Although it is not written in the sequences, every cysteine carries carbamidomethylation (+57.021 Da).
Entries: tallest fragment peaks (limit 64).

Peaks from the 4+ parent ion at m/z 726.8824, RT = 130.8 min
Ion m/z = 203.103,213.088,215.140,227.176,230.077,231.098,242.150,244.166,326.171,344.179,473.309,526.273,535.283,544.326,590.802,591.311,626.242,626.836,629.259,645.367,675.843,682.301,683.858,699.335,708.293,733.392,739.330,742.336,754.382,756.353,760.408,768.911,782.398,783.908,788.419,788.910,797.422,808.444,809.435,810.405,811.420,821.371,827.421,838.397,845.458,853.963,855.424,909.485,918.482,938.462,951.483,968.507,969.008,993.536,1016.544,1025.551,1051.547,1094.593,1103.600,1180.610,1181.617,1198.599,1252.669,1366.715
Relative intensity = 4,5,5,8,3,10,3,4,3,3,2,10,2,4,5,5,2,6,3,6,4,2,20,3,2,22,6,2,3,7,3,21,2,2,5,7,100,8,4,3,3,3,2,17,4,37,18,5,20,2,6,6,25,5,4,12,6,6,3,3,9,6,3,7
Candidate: ILDNNEGVLTELGAVNASTGKYTGRSPK
ID confidence: 99%
Mods: none
Calculated monoisotopic mass: 2903.4989 Da
Precursor mass error: +0.6 ppm
Share of listed intensity explained: 89%
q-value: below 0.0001
Precursor neutral mass: 2903.500 Da
Residues the ladder does not order: D3-E6, G20-K21, G24-S26, P27-K28
Matched peaks: y_16 2+ = 797.42; y_17 2+ = 853.96; y_19 2+ = 969.01; y_14 2+ = 733.39; y_15 2+ = 768.91; y_13 2+ = 683.86; y_18 2+ = 918.48; b_8 = 855.42; b_8-NH3 = 838.40; y_20 2+ = 1025.55; internal-TE = 231.10; y_11 = 1181.62; b_2 = 227.18; y_7 = 808.44; y_16-NH3 2+ = 788.91; y_13 = 1366.72; b_7 = 756.35; b_9 = 968.51; y_10 = 1094.59; b_7-NH3 = 739.33; b_10-H2O = 1051.55; y_12 2+ = 626.84; b_11 = 1198.60; b_9-NH3 = 951.48; y_6 = 645.37; y_9 = 993.54; internal-LT = 215.14; y_18-H2O 2+ = 909.49; internal-TE-H2O = 213.09; y_16-H2O 2+ = 788.42; y_11 2+ = 591.31; internal-TE-CO = 203.10; y_2 = 244.17; y_17-NH3 2+ = 845.46; y_20-H2O 2+ = 1016.54; y_5 = 544.33; y_22 2+ = 1103.60; internal-LTE-H2O = 326.17; y_12 = 1252.67; b_6 = 699.34; internal-LGA = 242.15; internal-LTE = 344.18; y_15-NH3 2+ = 760.41; internal-DN = 230.08; b_6-NH3 = 682.30; a_8 = 827.42

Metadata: Material from Staphylococcus aureus was analysed. Sample conditions: material: cytoplasmic proteins; method: label-free nanoLC-MS/MS. Proteins were subjected to digestion with trypsin.